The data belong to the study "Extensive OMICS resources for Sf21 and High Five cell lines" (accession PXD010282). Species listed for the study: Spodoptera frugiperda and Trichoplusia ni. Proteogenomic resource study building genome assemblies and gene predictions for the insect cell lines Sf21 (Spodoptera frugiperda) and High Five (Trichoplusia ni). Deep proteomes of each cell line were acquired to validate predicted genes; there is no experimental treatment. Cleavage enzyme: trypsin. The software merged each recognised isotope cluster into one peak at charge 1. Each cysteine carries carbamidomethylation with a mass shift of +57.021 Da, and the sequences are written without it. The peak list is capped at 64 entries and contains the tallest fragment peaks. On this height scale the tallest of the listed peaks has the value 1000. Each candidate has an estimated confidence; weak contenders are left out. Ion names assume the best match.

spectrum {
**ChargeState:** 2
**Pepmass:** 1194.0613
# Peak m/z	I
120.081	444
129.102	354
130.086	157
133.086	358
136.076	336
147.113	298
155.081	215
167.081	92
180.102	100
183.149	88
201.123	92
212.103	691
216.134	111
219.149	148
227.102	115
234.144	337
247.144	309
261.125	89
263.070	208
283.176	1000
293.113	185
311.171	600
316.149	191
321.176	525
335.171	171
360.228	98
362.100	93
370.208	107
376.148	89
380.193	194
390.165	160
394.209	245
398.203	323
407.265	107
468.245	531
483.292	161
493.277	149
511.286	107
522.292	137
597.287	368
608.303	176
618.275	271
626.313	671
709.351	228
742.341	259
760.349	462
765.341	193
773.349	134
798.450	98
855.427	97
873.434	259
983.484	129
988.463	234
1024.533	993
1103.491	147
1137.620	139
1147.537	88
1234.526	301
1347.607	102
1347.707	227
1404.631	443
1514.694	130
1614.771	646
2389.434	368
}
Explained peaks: 120.081 = imm. F, 129.102 = y1-H2O, 130.086 = y1-NH3, 136.076 = imm. Y, 147.113 = y1, 155.081 = b2, 201.123 = internal SL, 212.103 = b3, 216.134 = y2-H2O, 234.144 = y2, 263.070 = internal DM[Oxidation], 283.176 = a4, 293.113 = internal YE, 311.171 = b4, 316.149 = internal SLD, 321.176 = y3, 362.100 = internal MDD, 370.208 = a5, 380.193 = b5-H2O, 398.203 = b5, 468.245 = y4, 483.292 = a6, 493.277 = b6-H2O, 511.286 = b6, 597.287 = y5, 608.303 = b7-H2O, 626.313 = b7, 709.351 = b8-CH4SO, 742.341 = y6-H2O, 760.349 = y6, 773.349 = b8, 855.427 = y7-H2O, 873.434 = y7, 983.484 = b10, 988.463 = y8, 1103.491 = y9, 1234.526 = y10, 1347.607 = y11, 1404.631 = y12, 1514.694 = b15, 1614.771 = y14
Top hit: PGGVSLDM[Oxidation]PLGLMDDIYEFSSK [confident, 99%]
Modifications: oxidation on M8 | Monoisotopic mass: 2386.1073 Da | Matched intensity: 72% | Bonds covered: 19 of 21 | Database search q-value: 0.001 | Precursor neutral mass: 2386.108 Da | Stretches of unproven order: P1-G2, P9-L10